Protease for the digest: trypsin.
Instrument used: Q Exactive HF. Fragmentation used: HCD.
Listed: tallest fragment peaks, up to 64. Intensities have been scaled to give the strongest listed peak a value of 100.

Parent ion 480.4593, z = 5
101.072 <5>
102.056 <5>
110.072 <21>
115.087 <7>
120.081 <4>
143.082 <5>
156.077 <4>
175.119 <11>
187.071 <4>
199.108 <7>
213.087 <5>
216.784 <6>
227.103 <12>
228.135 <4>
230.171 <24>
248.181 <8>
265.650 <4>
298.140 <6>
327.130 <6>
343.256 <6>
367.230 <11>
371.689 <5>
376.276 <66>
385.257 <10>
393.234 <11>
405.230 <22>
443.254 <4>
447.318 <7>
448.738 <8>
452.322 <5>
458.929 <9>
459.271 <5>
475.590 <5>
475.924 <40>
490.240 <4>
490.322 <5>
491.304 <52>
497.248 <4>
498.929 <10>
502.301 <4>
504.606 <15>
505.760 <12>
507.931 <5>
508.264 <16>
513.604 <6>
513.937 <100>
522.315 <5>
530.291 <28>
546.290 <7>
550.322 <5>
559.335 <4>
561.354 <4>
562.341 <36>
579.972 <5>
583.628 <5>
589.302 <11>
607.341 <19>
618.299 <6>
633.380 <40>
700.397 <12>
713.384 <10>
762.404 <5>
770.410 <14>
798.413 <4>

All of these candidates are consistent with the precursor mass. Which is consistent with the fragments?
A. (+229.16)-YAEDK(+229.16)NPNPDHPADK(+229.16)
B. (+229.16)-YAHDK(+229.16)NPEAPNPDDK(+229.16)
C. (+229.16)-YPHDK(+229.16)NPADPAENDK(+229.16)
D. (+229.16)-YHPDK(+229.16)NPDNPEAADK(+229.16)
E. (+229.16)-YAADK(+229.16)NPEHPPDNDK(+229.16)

D - (+229.16)-YHPDK(+229.16)NPDNPEAADK(+229.16). Per candidate, the matched b and y ions number 4 for A, 3 for B, 7 for C, 17 for D and 3 for E.

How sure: 0.99
Annotated peaks: Imm-E at 102.056, Imm-H at 110.072, internal AA-CO at 115.087, internal AA at 143.082, internal AD at 187.071, internal PE-CO at 199.108, internal PD at 213.087, internal PE at 227.103, whole tag at 230.171, b2 2+ at 265.650, internal PEA at 298.140, internal NPD at 327.130, b4 2+ at 371.689, y1 at 376.276, b1 at 393.234, b6 3+ at 405.230, b8 3+ at 475.924, y2 at 491.304, a2 at 502.301, b9 3+ at 513.937, b2 at 530.291, b10 3+ at 546.290, b5 2+ at 550.322, y3 at 562.341, b11 3+ at 589.302, b6 2+ at 607.341, y4 at 633.380, b8 2+ at 713.384, b9 2+ at 770.410